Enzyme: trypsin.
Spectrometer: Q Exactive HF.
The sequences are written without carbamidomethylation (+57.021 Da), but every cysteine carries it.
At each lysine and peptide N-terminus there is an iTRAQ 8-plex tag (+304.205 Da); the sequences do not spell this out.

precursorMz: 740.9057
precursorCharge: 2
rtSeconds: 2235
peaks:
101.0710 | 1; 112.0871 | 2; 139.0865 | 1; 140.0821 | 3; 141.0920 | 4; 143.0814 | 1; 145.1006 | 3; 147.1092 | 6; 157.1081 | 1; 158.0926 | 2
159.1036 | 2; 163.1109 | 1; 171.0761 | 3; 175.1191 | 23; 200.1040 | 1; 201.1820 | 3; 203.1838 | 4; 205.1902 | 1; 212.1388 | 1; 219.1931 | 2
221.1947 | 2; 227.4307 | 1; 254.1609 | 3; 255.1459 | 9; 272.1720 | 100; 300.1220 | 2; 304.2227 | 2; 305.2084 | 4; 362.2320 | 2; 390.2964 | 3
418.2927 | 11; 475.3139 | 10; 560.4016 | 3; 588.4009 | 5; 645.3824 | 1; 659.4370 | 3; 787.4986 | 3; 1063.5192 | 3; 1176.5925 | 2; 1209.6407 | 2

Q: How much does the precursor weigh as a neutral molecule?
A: With 1.00728 as the proton mass, (m/z − 1.00728) × 2 = 1479.797 Da.

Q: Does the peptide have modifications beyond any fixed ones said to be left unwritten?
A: No.

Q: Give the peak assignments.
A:
101.07,Imm-Q
112.09,Imm-R-NH3
157.11,y1-H2O
158.09,y1-NH3
175.12,y1
200.10,internal-AQ
254.16,y2-H2O
255.15,y2-NH3
272.17,y2
390.30,a1
418.29,b1
475.31,b2
560.40,a3
588.40,b3
659.44,b4
787.50,b5
1063.52,y10
1209.64,b9

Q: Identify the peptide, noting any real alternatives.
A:
1. IGLAQYSGDPR - firm, 99%

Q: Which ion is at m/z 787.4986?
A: Ion: b5. m/z: 787.4986. Corresponds to the first 5 residues (IGLAQ), charge 1+.

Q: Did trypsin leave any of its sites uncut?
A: No missed sites.

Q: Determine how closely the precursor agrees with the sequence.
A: The error is -1.3 ppm, given a calculated m/z of 740.9067.